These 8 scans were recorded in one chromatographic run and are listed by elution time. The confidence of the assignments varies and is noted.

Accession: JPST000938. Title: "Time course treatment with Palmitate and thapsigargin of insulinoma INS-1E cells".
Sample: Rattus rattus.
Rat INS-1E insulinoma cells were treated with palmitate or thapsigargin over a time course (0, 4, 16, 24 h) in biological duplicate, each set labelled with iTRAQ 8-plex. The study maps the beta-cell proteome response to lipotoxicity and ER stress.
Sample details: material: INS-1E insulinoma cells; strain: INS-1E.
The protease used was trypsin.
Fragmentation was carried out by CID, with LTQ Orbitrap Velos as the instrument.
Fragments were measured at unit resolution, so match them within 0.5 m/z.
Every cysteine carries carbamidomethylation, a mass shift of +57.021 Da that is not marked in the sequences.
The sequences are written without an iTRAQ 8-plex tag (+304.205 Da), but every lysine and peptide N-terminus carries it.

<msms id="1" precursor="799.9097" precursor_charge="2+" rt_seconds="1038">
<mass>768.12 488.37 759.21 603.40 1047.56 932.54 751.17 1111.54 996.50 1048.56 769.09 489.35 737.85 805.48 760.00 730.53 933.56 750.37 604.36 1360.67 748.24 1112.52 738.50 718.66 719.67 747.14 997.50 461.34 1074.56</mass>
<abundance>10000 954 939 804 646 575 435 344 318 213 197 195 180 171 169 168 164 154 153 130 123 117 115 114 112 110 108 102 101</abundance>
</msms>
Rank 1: RM[+15.9949]GESDDSILR
Chance of being right: 90%
Chemical formula: C57[13C]7H111N20[15N]O24S
Theoretical neutral mass: 1597.8037 Da
Mass error: +0.7 ppm
Neutral mass: 1597.805 Da
Residues whose order the peaks leave open: R1-D6, S8-R11
Fragment assignments: 488.37 (y4), 603.40 (y5 +D), 996.50 (b6), 1111.54 (b7 +D), 489.35 (y4 M+1), 604.36 (y5 M+1), 997.50 (b6 M+1), 1112.52 (b7 M+1)

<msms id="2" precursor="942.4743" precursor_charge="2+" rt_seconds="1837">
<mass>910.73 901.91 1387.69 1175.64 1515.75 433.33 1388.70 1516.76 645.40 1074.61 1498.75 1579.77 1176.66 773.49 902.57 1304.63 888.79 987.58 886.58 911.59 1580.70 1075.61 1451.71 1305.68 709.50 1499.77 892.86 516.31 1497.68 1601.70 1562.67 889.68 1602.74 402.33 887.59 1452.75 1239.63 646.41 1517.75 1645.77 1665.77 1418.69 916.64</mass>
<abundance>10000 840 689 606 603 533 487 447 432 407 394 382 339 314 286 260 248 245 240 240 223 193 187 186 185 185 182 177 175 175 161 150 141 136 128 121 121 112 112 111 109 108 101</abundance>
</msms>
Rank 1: QM[+15.9949]ETSTLQNEVQR
Chance of being right: 90%
Chemical formula: C69[13C]7H130N23[15N]O29S
Theoretical neutral mass: 1882.9361 Da
Mass error: -1.1 ppm
Neutral mass: 1882.934 Da
Residues whose order the peaks leave open: N9-E10, V11-R13
Fragment assignments: 402.33 (y3 +VQR), 645.40 (y5 +NE), 773.49 (y6 +Q), 886.58 (y7 +L), 987.58 (y8 +T), 1074.61 (y9 +S), 1175.64 (y10 +T), 1304.63 (y11 +E), 433.33 (b1 +Q), 1239.63 (b8), 646.41 (y5 M+1), 887.59 (y7 M+1), 1075.61 (y9 M+1), 1176.66 (y10 M+1), 1305.68 (y11 M+1)

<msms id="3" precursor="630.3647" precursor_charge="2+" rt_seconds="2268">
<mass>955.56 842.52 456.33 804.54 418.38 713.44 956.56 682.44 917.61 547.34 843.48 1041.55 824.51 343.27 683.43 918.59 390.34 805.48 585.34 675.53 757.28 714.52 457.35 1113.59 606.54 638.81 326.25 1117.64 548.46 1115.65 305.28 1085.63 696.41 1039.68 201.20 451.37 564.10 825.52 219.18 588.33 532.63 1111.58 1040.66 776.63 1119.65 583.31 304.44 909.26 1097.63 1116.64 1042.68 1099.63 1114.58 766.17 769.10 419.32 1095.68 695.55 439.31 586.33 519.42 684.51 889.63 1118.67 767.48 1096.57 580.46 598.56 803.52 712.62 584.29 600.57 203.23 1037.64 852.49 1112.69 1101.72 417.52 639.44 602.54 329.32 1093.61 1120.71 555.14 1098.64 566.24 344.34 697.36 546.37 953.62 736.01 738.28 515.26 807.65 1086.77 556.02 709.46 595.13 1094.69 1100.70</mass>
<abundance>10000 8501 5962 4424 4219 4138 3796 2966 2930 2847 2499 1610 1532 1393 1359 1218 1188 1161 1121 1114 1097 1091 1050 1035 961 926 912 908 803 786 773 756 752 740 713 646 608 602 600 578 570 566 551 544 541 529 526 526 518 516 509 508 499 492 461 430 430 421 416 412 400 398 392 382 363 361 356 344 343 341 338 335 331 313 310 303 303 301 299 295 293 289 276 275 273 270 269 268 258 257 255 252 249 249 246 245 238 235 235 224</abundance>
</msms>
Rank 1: IEQELPAR
Chance of being right: 99%
Chemical formula: C48[13C]7H94N15[15N]O17
Theoretical neutral mass: 1258.7188 Da
Mass error: -3.1 ppm
Neutral mass: 1258.715 Da
Residues whose order the peaks leave open: P6-A7
Fragment assignments: 343.27 (y3 +PAR), 456.33 (y4 +L), 585.34 (y5 +E), 713.44 (y6 +Q), 842.52 (y7 +E), 418.38 (b1 +I), 547.34 (b2 +E), 675.53 (b3 +Q), 804.54 (b4 +E), 917.61 (b5 +L), 1085.63 (b7 +PA), 326.25 (y3-NH3), 439.31 (y4-NH3), 695.55 (y6-H2O), 696.41 (y6-NH3), 824.51 (y7-H2O), 390.34 (a1), 519.42 (a2), 889.63 (a5), 419.32 (b1 M+1), 457.35 (y4 M+1), 548.46 (b2 M+1), 586.33 (y5 M+1), 697.36 (y6-NH3 M+1), 714.52 (y6 M+1), 805.48 (b4 M+1), 843.48 (y7 M+1), 918.59 (b5 M+1), 1086.77 (b7 M+1)

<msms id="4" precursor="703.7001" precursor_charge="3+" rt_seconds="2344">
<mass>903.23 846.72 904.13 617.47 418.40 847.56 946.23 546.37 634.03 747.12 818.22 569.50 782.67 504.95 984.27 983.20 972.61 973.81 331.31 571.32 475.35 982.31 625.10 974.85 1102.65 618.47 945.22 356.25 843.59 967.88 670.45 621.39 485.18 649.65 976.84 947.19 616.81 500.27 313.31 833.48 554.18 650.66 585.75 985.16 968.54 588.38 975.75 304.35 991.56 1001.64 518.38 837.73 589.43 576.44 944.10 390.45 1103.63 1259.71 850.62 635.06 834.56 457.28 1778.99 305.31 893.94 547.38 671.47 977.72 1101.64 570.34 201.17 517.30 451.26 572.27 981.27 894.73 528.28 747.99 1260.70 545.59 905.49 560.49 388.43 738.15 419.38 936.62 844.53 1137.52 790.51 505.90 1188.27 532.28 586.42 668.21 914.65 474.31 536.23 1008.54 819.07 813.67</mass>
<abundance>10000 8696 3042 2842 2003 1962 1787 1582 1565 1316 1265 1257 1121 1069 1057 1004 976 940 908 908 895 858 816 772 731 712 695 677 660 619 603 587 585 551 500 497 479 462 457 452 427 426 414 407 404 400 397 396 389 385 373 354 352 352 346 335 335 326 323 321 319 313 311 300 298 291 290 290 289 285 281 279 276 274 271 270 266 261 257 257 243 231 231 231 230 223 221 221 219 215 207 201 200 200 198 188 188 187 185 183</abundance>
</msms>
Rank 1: LGAAPEEESAYVAGERR
Chance of being right: 99%
Chemical formula: C83[13C]7H145N26[15N]O31
Theoretical neutral mass: 2108.0805 Da
Mass error: -1.0 ppm
Neutral mass: 2108.078 Da
Residues whose order the peaks leave open: P5-E6, S9-A10, Y11-V12, G14-E15
Fragment assignments: 331.31 (y2 +RR), 517.30 (y4 +GE), 588.38 (y5 +A), 850.62 (y7 +YV), 1008.54 (y9 +SA), 504.95 (y9^2), 569.50 (y10^2 +E), 634.03 (y11^2 +E), 747.12 (y13^2 +PE), 782.67 (y14^2 +A), 818.22 (y15^2 +A), 846.72 (y16^2 +G), 418.40 (b1 +L), 475.35 (b2 +G), 546.37 (b3 +A), 617.47 (b4 +A), 843.59 (b6 +PE), 972.61 (b7 +E), 1101.64 (b8 +E), 1259.71 (b10 +SA), 1778.99 (b15), 313.31 (y2-H2O), 571.32 (y5-NH3), 670.45 (y6-NH3), 833.48 (y7-NH3), 991.56 (y9-NH3), 625.10 (y11-H2O^2), 621.39 (b10-H2O^2), 390.45 (a1), 518.38 (a3), 419.38 (b1 M+1), 547.38 (b3 M+1), 572.27 (y5-NH3 M+1), 618.47 (b4 M+1), 671.47 (y6-NH3 M+1), 844.53 (b6 M+1), 1260.70 (b10 M+1)

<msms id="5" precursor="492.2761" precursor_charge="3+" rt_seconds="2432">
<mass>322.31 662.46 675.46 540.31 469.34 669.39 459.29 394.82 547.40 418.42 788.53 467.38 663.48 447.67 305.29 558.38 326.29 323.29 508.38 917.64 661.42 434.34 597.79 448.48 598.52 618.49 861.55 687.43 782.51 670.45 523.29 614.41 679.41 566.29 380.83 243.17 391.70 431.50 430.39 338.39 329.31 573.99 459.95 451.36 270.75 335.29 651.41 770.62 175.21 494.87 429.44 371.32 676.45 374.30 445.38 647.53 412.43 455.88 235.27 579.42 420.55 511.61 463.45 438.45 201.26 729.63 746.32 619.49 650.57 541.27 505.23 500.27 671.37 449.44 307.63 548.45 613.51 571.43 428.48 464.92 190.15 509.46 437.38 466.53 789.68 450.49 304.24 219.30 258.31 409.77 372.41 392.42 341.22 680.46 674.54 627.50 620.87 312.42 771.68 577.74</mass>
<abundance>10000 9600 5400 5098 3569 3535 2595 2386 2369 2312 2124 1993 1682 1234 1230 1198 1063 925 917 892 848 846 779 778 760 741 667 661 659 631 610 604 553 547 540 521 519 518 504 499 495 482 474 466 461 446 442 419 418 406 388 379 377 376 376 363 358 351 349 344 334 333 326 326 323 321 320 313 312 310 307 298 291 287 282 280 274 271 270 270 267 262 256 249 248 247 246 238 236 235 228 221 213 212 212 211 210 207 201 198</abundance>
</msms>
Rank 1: IEQIEAGTPGR
Chance of being right: 99%
Chemical formula: C56[13C]7H107N18[15N]O21
Theoretical neutral mass: 1473.8094 Da
Mass error: -2.0 ppm
Neutral mass: 1473.806 Da
Residues whose order the peaks leave open: A6-G7, P9-G10
Fragment assignments: 175.21 (y1 +R), 329.31 (y3 +PG), 430.39 (y4 +T), 558.38 (y6 +AG), 687.43 (y7 +E), 418.42 (b1 +I), 547.40 (b2 +E), 675.46 (b3 +Q), 788.53 (b4 +I), 394.82 (b4^2), 917.64 (b5 +E), 459.29 (b5^2), 548.45 (b2 M+1), 676.45 (b3 M+1), 789.68 (b4 M+1)

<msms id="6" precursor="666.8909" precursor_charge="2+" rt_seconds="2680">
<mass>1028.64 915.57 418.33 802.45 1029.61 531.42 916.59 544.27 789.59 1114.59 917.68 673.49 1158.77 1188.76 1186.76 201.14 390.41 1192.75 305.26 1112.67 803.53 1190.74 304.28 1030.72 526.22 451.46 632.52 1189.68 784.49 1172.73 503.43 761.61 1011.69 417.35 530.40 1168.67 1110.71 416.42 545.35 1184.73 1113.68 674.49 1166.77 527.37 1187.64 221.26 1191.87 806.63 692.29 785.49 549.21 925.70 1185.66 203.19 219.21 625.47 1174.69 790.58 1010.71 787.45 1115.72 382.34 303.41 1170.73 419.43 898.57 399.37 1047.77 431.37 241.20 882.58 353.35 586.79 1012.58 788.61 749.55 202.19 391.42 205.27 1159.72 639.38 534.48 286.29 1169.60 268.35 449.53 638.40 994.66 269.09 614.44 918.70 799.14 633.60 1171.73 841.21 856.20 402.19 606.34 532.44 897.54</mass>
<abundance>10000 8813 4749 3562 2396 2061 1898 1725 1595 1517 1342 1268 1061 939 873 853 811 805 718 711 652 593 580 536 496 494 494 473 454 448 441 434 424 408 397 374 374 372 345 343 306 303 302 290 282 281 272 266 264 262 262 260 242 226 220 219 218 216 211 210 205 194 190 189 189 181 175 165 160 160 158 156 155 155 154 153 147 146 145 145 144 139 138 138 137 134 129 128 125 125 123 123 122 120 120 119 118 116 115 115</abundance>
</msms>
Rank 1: LLEEQLQR
Chance of being right: 98%
Chemical formula: C51[13C]7H101N16[15N]O18
Theoretical neutral mass: 1331.7716 Da
Mass error: -3.2 ppm
Neutral mass: 1331.767 Da
Residues whose order the peaks leave open: none
Fragment assignments: 416.42 (y3 +LQR), 544.27 (y4 +Q), 673.49 (y5 +E), 802.45 (y6 +E), 915.57 (y7 +L), 418.33 (b1 +L), 531.42 (b2 +L), 789.59 (b4 +EE), 1030.72 (b6 +QL), 1158.77 (b7 +Q), 784.49 (y6-H2O), 390.41 (a1), 503.43 (a2), 632.52 (a3), 419.43 (b1 M+1), 532.44 (b2 M+1), 545.35 (y4 M+1), 674.49 (y5 M+1), 790.58 (b4 M+1), 803.53 (y6 M+1), 916.59 (y7 M+1), 1159.72 (b7 M+1)

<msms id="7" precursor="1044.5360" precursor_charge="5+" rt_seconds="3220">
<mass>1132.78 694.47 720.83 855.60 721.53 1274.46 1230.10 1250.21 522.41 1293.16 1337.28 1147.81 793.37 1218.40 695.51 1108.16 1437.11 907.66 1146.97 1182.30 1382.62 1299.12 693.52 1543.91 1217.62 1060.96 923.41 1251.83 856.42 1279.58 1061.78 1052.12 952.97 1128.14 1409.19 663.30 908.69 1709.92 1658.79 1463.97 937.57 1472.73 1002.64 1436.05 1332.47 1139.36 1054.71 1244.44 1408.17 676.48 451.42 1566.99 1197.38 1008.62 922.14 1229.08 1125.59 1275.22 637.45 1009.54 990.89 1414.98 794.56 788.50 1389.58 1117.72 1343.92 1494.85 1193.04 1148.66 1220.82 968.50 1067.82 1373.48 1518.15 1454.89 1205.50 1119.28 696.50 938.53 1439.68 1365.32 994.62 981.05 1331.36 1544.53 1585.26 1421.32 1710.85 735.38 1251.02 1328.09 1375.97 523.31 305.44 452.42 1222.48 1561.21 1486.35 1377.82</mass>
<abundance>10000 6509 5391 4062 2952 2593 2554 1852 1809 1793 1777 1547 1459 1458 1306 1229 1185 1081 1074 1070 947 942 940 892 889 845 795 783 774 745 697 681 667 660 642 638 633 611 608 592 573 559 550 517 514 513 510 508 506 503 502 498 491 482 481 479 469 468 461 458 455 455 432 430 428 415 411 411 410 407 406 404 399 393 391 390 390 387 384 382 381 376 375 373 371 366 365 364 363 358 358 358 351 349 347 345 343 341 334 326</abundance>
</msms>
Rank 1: none found
Neutral mass: 5217.644 Da

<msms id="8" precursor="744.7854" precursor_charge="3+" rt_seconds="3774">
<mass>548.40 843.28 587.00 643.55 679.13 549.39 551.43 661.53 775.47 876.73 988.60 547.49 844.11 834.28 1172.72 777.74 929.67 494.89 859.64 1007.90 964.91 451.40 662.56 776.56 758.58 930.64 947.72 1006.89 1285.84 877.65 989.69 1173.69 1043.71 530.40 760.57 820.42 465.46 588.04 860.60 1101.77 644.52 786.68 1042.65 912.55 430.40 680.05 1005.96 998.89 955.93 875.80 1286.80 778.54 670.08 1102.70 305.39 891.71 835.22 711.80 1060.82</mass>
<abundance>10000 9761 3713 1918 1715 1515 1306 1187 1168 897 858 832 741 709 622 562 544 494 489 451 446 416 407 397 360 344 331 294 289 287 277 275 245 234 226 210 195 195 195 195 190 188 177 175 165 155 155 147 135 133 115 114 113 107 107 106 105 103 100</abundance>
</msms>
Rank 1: EVNLVELALATNIPK
Chance of being right: 99%
Chemical formula: C87[13C]14H174N24[15N]2O29
Theoretical neutral mass: 2231.3350 Da
Mass error: -0.3 ppm
Neutral mass: 2231.334 Da
Residues whose order the peaks leave open: E1-L4, V5-E6
Fragment assignments: 451.40 (y1 +K), 548.40 (y2 +P), 661.53 (y3 +I), 775.47 (y4 +N), 876.73 (y5 +T), 947.72 (y6 +A), 760.57 (b4), 988.60 (b6 +VE), 551.43 (b7^2 +L), 1172.72 (b8 +A), 587.00 (b8^2), 1285.84 (b9 +L), 679.13 (b10^2 +A), 843.28 (b13^2 +TNI), 530.40 (y2-H2O), 758.58 (y4-NH3), 929.67 (y6-H2O), 1043.71 (y7-NH3), 643.55 (b9^2 or y3-H2O), 549.39 (y2 M+1), 662.56 (y3 M+1), 776.56 (y4 M+1), 877.65 (y5 M+1), 989.69 (b6 M+1), 1173.69 (b8 M+1), 1286.80 (b9 M+1)